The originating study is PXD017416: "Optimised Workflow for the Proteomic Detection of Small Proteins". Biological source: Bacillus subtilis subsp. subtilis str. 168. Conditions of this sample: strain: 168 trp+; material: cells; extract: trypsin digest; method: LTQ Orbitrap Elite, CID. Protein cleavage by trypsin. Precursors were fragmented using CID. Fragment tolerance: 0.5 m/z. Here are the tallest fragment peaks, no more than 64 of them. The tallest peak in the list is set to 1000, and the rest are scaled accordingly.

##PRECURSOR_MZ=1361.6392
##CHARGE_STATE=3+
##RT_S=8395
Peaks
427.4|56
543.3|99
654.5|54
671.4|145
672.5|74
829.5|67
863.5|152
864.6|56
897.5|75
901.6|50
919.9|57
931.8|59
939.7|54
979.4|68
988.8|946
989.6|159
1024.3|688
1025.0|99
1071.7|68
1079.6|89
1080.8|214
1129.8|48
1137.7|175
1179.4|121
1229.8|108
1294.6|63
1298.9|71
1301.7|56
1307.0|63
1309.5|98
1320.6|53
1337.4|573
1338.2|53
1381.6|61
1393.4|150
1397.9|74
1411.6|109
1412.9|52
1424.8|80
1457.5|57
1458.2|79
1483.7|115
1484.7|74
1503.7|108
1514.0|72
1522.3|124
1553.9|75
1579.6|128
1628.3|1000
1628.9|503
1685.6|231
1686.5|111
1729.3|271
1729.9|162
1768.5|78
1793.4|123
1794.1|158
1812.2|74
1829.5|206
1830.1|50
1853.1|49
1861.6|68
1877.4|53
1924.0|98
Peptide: LLEAAESDPDEQIGNLDILAPEEHSSMVTDWQSVSEK
Estimated probability: 0.90
Formula: C174H272N44O67S
Theoretical neutral mass: 4081.8950 Da
Precursor mass error: +0.2 ppm
Cleavages seen: 16 of 36
Protein match: Dimodular nonribosomal peptide synthase (dhbF, P45745)
Organism: Bacillus subtilis
Precursor neutral mass: 4081.896 Da
Order not shown by the fragments: L1-A4, D10-E11, G14-I18, P21-H24, M27-V28, T29-D30, W31-K37
Annotated peaks:
427.4 b4
829.5 b8
863.5 y7
864.6 y7 13C
988.8 y17++
1024.3 y18++
1071.7 y19-H2O++
1079.6 y9
1080.8 y19++
1309.5 y11
1393.4 y25++
1411.6 b13
1457.5 y26++
1483.7 y13
1484.7 y13 13C
1579.6 y28++
1628.3 y29++
1685.6 y30++
1729.3 y31++
1793.4 y32++
1924.0 b18